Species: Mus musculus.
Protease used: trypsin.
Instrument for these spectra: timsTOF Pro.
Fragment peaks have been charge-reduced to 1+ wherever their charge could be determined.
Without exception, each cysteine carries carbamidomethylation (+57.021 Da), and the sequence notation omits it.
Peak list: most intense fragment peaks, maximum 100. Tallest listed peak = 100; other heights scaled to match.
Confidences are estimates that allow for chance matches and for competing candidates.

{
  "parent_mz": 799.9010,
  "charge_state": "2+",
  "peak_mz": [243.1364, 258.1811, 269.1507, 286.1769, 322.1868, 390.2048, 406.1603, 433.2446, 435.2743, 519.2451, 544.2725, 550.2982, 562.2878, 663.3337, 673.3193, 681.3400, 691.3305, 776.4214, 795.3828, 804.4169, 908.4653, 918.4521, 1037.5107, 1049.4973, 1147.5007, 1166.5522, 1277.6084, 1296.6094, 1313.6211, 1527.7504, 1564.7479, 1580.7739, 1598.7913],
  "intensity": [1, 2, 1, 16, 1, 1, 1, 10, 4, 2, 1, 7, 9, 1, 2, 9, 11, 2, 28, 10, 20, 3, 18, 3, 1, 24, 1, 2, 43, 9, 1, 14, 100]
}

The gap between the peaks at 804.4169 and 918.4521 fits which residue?
The match is asparagine (N): gap 114.0352, residue mass 114.0429.

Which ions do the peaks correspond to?
y2 +FR	322.1868
y3 +L	435.2743
y4 +D	550.2982
y5 +M	681.3400
y6 +N	795.3828
y7 +L	908.4653
y8 +E	1037.5107
y9 +E	1166.5522
y10 +F	1313.6211
y11 +K(hib)	1527.7504
b2 +AK(hib)	286.1769
b3 +F	433.2446
b4 +E	562.2878
b5 +E	691.3305
b6 +L	804.4169
b7 +N	918.4521
b8 +M	1049.4973
b10 +DL	1277.6084
y5-18	663.3337
b2-17	269.1507
b4-18	544.2725
b5-18	673.3193
b9-17	1147.5007
a2	258.1811
a6	776.4214
parent	1598.7913
int(EL)	243.1364
int(FEE)	406.1603
int(FEEL)	519.2451

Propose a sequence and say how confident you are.
AK(hib)FEELNMDLFR
How sure: strong, 90%